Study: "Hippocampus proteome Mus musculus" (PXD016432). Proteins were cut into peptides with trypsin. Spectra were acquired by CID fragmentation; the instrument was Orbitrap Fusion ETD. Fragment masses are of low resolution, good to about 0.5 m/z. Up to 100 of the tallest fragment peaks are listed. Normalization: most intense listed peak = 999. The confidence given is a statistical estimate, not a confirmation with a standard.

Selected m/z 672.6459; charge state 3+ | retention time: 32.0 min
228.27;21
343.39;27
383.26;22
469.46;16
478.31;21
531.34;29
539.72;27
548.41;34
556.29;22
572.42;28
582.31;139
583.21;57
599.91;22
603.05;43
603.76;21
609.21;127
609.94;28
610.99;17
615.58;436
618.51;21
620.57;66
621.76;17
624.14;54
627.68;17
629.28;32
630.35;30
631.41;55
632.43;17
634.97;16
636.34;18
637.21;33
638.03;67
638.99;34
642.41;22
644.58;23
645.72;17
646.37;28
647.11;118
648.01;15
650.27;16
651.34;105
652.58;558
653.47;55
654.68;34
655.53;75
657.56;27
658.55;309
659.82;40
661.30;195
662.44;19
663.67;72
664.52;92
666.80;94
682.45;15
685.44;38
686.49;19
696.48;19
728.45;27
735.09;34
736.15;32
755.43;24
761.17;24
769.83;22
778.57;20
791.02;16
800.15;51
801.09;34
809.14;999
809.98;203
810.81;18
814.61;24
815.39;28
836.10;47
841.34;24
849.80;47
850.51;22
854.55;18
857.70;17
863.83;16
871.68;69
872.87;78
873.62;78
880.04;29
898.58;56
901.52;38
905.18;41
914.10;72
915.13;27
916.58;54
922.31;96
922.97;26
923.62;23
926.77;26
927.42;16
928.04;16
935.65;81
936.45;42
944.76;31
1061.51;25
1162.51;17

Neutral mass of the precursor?
Computed: 2014.916 Da. Method: (m/z − 1.00728) × 3.

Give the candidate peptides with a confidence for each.
(+43.01)-EVKPEEVTC(+57.02)SEHC(+57.02)LQK, good

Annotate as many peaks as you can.
m/z 548.41: y4
m/z 685.44: y5
m/z 901.52: y7
m/z 1061.51: y8
m/z 1162.51: y9
m/z 631.41: y10++
m/z 809.14: y13++
m/z 922.31: y15++
m/z 615.58: y15+++
m/z 755.43: b6
m/z 935.65: b15++
m/z 609.21: b5-NH3
m/z 686.49: y5 iso1

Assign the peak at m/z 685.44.
m/z 685.44 is due to y5, that is, the last 5 residues (HCLQK), charge 1+.

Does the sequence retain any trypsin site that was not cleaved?
No missed cleavages.

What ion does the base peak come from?
m/z 809.14 represents y13++, namely the last 13 residues (PEEVTCSEHCLQK), charge 2+.

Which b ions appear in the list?
b6 and b15.